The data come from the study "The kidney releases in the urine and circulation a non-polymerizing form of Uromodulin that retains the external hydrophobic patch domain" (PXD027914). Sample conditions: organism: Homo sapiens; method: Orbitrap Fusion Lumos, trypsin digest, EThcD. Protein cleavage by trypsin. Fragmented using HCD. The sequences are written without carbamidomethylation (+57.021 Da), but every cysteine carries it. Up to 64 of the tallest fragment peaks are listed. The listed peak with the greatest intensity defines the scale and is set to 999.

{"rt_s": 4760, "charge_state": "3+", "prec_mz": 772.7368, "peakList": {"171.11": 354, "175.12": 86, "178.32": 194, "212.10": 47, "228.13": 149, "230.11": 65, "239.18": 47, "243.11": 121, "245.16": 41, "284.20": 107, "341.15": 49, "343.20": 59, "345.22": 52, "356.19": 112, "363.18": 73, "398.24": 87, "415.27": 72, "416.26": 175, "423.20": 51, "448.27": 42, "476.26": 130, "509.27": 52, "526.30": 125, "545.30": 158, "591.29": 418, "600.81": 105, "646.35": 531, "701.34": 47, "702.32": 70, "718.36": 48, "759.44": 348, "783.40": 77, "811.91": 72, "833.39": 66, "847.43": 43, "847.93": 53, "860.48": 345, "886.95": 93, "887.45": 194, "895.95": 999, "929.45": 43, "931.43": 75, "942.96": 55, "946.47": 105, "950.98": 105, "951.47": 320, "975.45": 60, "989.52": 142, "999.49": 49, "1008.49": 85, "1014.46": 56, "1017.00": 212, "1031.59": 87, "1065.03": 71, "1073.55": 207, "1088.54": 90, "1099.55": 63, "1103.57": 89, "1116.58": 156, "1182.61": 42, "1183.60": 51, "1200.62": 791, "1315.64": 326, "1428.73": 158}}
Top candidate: AVLNQPAGHLDPNETLTEAAVR (almost certain, 99%)
PTMs: none
Chemical formula: C99H162N30O34
Monoisotopic mass: 2315.1870 Da
Mass error: +0.7 ppm
Cleavages seen: 19 of 21
Neutral mass: 2315.189 Da
Peak identities: 171.11 -> b2 | 175.12 -> y1 | 212.10 -> internal-PN | 228.13 -> internal-LN | 243.11 -> internal-NQ | 284.20 -> b3 | 341.15 -> internal-PNE | 345.22 -> y3 | 356.19 -> internal-LNQ | 363.18 -> internal-PAGH | 398.24 -> b4 | 416.26 -> y4 | 423.20 -> internal-GHLD | 476.26 -> internal-PAGHL | 509.27 -> b5-NH3 | 526.30 -> b5 | 545.30 -> y5 | 591.29 -> internal-PAGHLD | 600.81 -> y11^2+ | 646.35 -> y6 | 759.44 -> y7 | 783.40 -> y14^2+ | 811.91 -> y15^2+ | 847.43 -> y16^2+ | 847.93 -> y16^2+ M+1 | 860.48 -> y8 | 886.95 -> y17-H2O^2+ | 887.45 -> y17-NH3^2+ | 895.95 -> y17^2+ | 950.98 -> b18^2+ | 951.47 -> y18-NH3^2+ | 989.52 -> y9 | 1008.49 -> y19-NH3^2+ | 1017.00 -> y19^2+ | 1065.03 -> y20-NH3^2+ | 1073.55 -> y20^2+ | 1099.55 -> b11-NH3 | 1103.57 -> y10 | 1116.58 -> b11 | 1182.61 -> y11-H2O | 1183.60 -> y11-NH3 | 1200.62 -> y11 | 1315.64 -> y12 | 1428.73 -> y13